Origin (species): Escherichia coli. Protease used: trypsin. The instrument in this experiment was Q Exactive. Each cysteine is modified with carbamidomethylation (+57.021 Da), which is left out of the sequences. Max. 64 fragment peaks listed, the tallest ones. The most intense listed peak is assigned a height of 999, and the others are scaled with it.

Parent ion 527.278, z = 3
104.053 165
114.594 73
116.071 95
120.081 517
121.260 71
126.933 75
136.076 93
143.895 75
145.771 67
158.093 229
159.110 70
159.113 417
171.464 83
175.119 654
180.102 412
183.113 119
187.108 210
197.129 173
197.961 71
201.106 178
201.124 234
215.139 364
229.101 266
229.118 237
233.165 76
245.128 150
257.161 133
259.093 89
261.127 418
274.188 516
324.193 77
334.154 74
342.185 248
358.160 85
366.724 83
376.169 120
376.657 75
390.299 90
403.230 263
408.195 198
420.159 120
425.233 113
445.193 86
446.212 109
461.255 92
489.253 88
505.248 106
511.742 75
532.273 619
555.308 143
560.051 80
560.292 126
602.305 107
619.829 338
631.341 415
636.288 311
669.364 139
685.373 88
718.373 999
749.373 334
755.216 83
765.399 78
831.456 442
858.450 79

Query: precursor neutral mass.
1578.812 Da, calculated as (m/z − 1.00728) × 3.

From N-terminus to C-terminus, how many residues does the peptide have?
Its length is 13 residues.

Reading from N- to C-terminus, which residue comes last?
Arginine, i.e. R.

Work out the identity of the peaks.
[(718.373, "y6"), (175.119, "y1"), (532.273, "y4"), (120.081, "immonium F"), (274.188, "y2"), (831.456, "y7"), (261.127, "b2"), (159.113, "internal-SV-CO"), (631.341, "y5"), (749.373, "b6"), (636.288, "b5"), (229.101, "internal-PM"), (403.230, "y3"), (342.185, "internal-PMI"), (229.118, "internal-VE"), (201.124, "internal-IS"), (158.093, "y1-NH3"), (187.108, "internal-SV"), (408.195, "b3"), (201.106, "internal-PM-CO"), (197.129, "b2-CH4SO"), (104.053, "immonium M"), (245.128, "internal-FP"), (257.161, "y2-NH3"), (376.169, "internal-FPM"), (183.113, "internal-IS-H2O"), (505.248, "b4"), (259.093, "internal-EE"), (685.373, "b6-CH4SO"), (489.253, "internal-FPMI"), (445.193, "internal-SVEE"), (358.160, "internal-VEE")]

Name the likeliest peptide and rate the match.
#1 IM[+15.9949]FPMIISVEEVR	0.98

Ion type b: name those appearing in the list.
b2, b3, b4, b5 and b6.

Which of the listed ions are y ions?
y1, y2, y3, y4, y5, y6 and y7.

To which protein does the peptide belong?
Phosphoenolpyruvate-protein phosphotransferase (ptsI, P08839), residues 388 to 400.

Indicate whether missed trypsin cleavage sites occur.
Zero missed sites.